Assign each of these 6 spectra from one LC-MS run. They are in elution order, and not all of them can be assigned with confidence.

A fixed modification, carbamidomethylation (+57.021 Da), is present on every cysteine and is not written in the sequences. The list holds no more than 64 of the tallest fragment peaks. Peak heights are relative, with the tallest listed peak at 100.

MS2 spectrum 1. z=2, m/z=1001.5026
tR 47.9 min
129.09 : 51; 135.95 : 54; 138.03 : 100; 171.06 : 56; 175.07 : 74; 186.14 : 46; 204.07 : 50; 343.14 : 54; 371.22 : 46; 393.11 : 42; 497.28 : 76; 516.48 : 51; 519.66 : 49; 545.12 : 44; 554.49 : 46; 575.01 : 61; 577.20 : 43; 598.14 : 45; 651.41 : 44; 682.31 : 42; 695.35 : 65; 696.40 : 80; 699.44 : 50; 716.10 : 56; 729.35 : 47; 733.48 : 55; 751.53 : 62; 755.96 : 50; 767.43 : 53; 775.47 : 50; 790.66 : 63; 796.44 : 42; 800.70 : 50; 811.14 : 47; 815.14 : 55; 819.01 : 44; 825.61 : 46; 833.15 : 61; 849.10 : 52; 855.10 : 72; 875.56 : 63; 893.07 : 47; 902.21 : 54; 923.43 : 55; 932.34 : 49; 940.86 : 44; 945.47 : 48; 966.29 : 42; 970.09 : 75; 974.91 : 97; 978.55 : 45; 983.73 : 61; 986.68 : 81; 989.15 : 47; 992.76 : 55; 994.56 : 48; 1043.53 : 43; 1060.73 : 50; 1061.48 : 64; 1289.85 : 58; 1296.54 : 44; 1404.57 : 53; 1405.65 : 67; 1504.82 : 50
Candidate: LEQQVDDLEGSLEQEK[Methyl]K
Confidence: very low
Also possible: LEQQVDDLEGSLEQE[Methyl]KK [very low]; LEQQVDDLEGSLE[Methyl]QEKK [very low]
The site of the modification is ambiguous.
Precursor neutral mass: 2000.991 Da
Peak labels for the first candidate: 129.09 [y1-18], 343.14 [a3], 371.22 [b3], 695.35 [b6-18], 696.40 [b6-17], 875.56 [y7], 932.34 [y8], 992.76 [precursor-18^2+], 1061.48 [y9], 1289.85 [y11], 1404.57 [y12]

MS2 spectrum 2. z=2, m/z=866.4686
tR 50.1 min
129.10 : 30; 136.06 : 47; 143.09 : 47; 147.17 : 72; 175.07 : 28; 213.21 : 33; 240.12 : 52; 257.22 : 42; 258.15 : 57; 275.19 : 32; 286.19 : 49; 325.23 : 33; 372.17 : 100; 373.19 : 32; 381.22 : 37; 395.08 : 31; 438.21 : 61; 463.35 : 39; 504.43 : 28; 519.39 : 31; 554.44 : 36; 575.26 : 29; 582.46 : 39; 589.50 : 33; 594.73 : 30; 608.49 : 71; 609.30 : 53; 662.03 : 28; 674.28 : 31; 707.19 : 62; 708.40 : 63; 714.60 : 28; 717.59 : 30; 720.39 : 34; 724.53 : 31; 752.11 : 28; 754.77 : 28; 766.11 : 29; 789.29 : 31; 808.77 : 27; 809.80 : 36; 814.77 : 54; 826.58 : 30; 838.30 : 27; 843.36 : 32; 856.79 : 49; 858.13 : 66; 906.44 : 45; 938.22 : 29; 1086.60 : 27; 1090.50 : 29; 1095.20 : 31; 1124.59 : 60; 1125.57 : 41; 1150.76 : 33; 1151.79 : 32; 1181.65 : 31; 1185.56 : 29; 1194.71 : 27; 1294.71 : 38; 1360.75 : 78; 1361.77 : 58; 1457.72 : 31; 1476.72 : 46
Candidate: NK[Methyl]DPLNETVVGLYQK
Confidence: fairly high
Precursor mass error: +1.4 ppm | Precursor neutral mass: 1730.923 Da | Residues the ladder does not order: N1-K2, P4-L5, N6-V10
Peak labels: 129.10 [y1-18], 136.06 [imm. Y], 147.17 [y1], 240.12 [b2-17], 257.22 [b2], 275.19 [y2], 372.17 [b3], 373.19 [b3 13C], 438.21 [y3], 504.43 [b9-18^2+], 582.46 [b5], 608.49 [y5], 1124.59 [b10], 1125.57 [b10 13C], 1150.76 [y10], 1181.65 [b11], 1294.71 [b12], 1360.75 [y12], 1361.77 [y12 13C], 1457.72 [b13]

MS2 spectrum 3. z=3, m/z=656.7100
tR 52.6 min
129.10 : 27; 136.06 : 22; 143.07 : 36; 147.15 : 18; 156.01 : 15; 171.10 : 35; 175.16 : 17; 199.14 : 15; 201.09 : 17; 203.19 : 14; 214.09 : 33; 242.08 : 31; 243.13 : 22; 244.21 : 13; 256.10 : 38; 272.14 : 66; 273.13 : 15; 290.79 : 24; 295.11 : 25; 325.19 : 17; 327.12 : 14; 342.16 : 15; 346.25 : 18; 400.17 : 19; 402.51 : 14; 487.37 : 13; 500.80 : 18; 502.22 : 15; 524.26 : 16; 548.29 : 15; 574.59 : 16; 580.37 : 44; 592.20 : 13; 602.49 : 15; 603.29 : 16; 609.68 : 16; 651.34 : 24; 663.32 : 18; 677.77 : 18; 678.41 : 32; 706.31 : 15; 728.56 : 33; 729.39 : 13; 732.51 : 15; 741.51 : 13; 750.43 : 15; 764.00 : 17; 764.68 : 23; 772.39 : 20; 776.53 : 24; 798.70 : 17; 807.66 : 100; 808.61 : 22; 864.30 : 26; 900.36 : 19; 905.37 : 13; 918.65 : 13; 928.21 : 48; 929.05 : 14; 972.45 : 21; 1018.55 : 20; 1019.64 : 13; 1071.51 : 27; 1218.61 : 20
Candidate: IGALSATPLK[Methyl]IQGTEEGIR
Confidence: medium
Precursor neutral mass: 1967.108 Da
Peak labels: 143.07 [a2], 171.10 [b2], 175.16 [y1], 214.09 [a3], 242.08 [b3], 327.12 [y3-18 or a4], 502.22 [y9^2+], 603.29 [y5], 677.77 [y12^2+], 728.56 [y13^2+], 764.00 [y14^2+], 807.66 [y15^2+], 864.30 [y16^2+], 928.21 [y18^2+]

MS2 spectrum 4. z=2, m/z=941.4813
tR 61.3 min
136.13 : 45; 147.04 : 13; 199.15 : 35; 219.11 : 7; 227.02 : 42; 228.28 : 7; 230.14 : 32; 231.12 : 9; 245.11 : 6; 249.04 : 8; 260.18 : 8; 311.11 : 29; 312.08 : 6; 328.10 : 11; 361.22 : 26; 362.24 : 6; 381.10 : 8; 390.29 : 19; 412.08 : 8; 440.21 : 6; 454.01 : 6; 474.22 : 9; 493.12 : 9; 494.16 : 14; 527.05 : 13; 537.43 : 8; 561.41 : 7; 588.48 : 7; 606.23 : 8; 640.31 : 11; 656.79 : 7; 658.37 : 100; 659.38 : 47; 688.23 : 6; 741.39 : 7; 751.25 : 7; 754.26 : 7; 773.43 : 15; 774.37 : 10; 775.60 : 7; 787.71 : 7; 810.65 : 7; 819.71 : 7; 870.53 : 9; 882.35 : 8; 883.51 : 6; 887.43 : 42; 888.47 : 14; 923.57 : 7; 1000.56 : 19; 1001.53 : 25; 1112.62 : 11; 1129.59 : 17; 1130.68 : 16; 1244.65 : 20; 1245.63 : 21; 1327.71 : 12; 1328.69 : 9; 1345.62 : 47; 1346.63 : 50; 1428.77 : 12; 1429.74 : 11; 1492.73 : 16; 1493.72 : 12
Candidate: no reliable match
Precursor neutral mass: 1880.948 Da

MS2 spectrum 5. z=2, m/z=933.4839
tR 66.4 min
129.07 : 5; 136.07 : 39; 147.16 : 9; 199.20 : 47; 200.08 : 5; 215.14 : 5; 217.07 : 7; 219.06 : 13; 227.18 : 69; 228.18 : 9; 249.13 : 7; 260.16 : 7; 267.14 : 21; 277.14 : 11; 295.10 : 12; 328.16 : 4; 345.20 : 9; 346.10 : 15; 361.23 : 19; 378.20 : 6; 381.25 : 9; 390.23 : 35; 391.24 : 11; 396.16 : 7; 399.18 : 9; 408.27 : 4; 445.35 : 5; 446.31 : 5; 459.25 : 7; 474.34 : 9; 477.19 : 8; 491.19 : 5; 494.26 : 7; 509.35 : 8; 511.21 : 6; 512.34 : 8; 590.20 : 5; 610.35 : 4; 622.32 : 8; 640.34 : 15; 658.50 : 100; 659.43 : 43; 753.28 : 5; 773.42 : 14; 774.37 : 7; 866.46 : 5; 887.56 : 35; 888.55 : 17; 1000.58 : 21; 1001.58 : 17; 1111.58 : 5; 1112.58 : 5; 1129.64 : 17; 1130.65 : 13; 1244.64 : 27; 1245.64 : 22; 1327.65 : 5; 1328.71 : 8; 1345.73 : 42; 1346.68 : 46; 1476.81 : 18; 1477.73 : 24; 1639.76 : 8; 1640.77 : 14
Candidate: no peptide assigned
Precursor neutral mass: 1864.953 Da

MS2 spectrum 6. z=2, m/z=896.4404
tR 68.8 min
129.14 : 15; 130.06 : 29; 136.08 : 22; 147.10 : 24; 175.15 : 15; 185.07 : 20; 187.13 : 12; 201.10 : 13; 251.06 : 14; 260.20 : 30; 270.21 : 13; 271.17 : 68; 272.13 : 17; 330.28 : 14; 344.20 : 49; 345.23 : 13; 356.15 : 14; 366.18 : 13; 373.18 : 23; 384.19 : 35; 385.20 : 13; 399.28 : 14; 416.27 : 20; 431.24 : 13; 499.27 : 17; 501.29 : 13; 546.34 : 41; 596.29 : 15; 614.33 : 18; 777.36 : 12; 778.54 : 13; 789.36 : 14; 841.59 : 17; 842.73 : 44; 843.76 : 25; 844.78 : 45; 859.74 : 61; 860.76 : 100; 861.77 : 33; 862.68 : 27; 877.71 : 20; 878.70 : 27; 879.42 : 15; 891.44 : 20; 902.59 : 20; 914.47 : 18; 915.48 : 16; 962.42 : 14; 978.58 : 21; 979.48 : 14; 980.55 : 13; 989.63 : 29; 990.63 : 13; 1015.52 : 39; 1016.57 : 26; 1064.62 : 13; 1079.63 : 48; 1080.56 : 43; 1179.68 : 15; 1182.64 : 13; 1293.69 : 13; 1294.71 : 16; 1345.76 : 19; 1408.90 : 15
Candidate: [Formyl]-LELDDVTSNM[Oxidation]EQIIK
Confidence: fairly high
Precursor mass error: +3.0 ppm | Precursor neutral mass: 1790.866 Da | Residues the ladder does not order: L1-E2, M10-E11
Peak labels: 129.14 [y1-18], 130.06 [y1-17], 147.10 [y1], 260.20 [y2], 271.17 [b2], 356.15 [a3], 366.18 [b3-18], 373.18 [y3], 384.19 [b3], 385.20 [b3 13C], 499.27 [b4], 501.29 [y4], 596.29 [b5-18], 614.33 [b5], 777.36 [y6], 891.44 [y7], 978.58 [y8], 979.48 [y8 13C], 1015.52 [b9], 1016.57 [b9 13C], 1079.63 [y9], 1293.69 [y11]

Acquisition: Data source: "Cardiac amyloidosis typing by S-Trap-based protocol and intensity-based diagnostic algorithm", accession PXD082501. Sample: Homo sapiens. Sample conditions: material: endomyocardial biopsy, amyloid-rich microdissected area; clinical group: cardiac amyloidosis; extract: S-Trap tryptic digest. The proteins had been digested by trypsin. The peptide ions were fragmented by HCD; the mass spectrometer was Orbitrap Fusion. Fragments were measured at unit resolution, so match them within 0.5 m/z.